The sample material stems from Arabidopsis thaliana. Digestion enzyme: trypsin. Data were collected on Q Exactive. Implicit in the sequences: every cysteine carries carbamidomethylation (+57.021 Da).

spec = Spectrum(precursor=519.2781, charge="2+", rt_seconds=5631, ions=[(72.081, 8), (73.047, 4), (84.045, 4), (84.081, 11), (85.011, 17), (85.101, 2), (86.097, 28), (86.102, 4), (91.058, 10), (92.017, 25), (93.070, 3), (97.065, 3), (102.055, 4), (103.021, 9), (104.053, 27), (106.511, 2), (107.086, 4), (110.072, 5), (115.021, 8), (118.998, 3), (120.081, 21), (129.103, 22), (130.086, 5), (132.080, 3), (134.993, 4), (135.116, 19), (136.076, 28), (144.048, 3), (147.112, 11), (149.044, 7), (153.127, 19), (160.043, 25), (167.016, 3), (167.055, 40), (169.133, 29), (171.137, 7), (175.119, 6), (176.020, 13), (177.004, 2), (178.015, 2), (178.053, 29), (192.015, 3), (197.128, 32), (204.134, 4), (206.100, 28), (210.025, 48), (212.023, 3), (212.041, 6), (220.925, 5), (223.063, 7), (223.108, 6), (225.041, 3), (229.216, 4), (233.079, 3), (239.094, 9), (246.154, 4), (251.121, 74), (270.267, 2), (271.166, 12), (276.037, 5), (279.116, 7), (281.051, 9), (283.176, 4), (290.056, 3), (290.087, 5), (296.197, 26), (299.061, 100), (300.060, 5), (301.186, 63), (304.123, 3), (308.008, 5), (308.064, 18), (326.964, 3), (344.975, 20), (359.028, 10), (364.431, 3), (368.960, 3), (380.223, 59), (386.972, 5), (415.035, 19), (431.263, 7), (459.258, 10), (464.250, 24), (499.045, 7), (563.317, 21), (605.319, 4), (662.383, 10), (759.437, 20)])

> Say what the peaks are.
m/z 147.112: y1
m/z 204.134: y2
m/z 301.186: y3
m/z 464.250: y4
m/z 563.317: y5
m/z 662.383: y6
m/z 759.437: y7
m/z 380.223: y7(2+)
m/z 279.116: b2
m/z 129.103: y1-18
m/z 130.086: y1-17
m/z 283.176: y3-18
m/z 251.121: a2
m/z 296.197: int PVV
m/z 459.258: int PVVY
m/z 72.081: V immonium
m/z 84.081: K-17 immonium
m/z 104.053: M immonium
m/z 120.081: F immonium
m/z 136.076: Y immonium

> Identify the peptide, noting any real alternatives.
MFPVVYPGK
Conf.: 0.99

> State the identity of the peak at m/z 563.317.
m/z 563.317, ion y5, the last 5 residues (VYPGK), charge 1+.

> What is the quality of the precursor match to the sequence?
The theoretical m/z is 519.2781, which gives an error of +0.1 ppm.

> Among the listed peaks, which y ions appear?
y1, y2, y3, y4, y5, y6 and y7.